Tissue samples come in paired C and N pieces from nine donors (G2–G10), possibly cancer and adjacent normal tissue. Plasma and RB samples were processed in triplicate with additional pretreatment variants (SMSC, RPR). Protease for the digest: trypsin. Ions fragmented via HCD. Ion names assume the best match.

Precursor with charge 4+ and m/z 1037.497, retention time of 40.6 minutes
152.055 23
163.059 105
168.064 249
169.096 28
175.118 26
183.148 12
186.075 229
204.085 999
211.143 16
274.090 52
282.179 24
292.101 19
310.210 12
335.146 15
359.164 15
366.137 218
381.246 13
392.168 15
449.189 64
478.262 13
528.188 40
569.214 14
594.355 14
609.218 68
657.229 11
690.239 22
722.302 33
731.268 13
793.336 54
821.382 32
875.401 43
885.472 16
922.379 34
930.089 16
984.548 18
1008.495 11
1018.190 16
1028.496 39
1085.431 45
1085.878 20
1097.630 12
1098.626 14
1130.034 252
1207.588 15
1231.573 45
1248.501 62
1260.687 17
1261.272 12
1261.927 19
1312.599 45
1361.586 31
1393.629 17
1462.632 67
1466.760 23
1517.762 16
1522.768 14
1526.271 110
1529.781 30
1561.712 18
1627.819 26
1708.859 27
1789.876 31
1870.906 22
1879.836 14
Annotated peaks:
- y1, 175.118
- b3, 359.164
- b8, 885.472
- b9, 984.548
- b10, 1097.630
- b11, 1260.687
- b14, 1529.781
- HexNAc-2H2O oxonium, 168.064
- HexNAc-H2O oxonium, 186.075
- HexNAc oxonium, 204.085
- HexHexNAc oxonium, 366.137
- Hex2HexNAc oxonium, 528.188
- Y1^2+, 1526.271
- Y2^2+, 1627.819
- Y3^2+, 1708.859
- Y4^2+, 1789.876
- Y5^2+, 1870.906
- int. AP, 169.096
- int. PL-CO, 183.148
- int. PL, 211.143
- b10 M+1, 1098.626
Match: RSDSVILNVLYGPDAPTISPLNTSYR plus an N-glycan near 1298 Da; its composition is open
Confidence: good
Neutral mass: 4145.959 Da